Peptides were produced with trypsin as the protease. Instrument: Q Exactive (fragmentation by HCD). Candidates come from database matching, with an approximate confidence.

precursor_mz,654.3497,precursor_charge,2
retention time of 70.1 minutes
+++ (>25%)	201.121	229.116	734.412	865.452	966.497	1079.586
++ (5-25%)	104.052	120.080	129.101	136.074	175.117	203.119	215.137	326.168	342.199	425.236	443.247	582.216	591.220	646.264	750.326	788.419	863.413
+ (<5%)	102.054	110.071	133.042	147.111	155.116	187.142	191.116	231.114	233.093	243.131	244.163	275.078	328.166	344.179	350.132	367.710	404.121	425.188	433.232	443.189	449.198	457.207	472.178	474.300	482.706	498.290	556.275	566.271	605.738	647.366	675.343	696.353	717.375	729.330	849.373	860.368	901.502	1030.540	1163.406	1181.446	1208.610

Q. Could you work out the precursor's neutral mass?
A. The value is 1306.685 Da, the product of (m/z − 1.00728) and 2.

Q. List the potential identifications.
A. VELTMPYSVIR, probability 0.99

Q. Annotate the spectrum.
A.
y6: 734.412
b2: 229.116
y8: 966.497
y9: 1079.586
a2: 201.121
y7: 865.452
b4-H2O: 425.236
int(LT): 215.137
b3: 342.199
b4: 443.247
imm(Y): 136.074
imm(M): 104.052
y1: 175.117
int(ELT-H2O): 326.168
int(LT-CO): 187.142
imm(E): 102.054
y7(2+): 433.232
y6(2+): 367.710
int(ELT): 344.179
y4: 474.300
b5-H2O: 556.275
int(EL): 243.131
int(TM): 233.093

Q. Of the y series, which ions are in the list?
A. y1, y4, y6, y7, y8 and y9.

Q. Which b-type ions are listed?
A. b2, b3 and b4.